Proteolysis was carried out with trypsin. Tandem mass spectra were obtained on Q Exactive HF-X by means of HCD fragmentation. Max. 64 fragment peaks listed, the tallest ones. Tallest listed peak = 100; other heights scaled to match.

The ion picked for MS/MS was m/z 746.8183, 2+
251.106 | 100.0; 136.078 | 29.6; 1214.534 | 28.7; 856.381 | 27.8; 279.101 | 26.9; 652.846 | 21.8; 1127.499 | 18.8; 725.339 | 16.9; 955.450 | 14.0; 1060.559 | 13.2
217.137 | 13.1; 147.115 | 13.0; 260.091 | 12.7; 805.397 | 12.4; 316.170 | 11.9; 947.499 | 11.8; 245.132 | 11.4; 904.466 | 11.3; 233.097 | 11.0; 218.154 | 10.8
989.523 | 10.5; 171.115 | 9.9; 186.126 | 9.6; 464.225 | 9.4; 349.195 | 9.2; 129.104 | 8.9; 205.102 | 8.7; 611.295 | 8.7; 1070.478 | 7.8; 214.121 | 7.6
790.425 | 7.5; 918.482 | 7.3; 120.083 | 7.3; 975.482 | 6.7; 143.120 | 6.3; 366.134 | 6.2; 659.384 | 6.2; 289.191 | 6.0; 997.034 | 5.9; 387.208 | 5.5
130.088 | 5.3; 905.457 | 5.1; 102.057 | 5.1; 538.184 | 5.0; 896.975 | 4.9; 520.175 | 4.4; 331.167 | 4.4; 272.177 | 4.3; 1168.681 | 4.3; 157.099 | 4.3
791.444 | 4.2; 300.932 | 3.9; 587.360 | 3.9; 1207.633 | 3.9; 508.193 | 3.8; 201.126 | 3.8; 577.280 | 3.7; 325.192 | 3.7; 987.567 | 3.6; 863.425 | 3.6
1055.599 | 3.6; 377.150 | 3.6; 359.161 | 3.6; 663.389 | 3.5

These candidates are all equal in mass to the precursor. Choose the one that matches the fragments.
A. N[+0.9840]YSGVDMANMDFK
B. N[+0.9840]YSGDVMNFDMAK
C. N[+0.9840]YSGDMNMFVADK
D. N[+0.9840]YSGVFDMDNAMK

B fits best.

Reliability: 98%
Fragment assignments: 251.106 (a2+); 136.078 (imm(Y)); 1214.534 (y11+); 856.381 (y7+); 279.101 (b2+); 1127.499 (y10+); 725.339 (y6+); 955.450 (y8+); 147.115 (y1+); 260.091 (int SGD); 218.154 (y2+); 464.225 (y4+); 349.195 (y3+); 129.104 (y1-H2O+); 611.295 (y5+); 1070.478 (y9+); 120.083 (imm(F)); 366.134 (b3+); 130.088 (y1-NH3+); 538.184 (b5+); 520.175 (b5-H2O+); 508.193 (int MNFD); 201.126 (y2-NH3+); 377.150 (int NFD); 359.161 (int SGDV)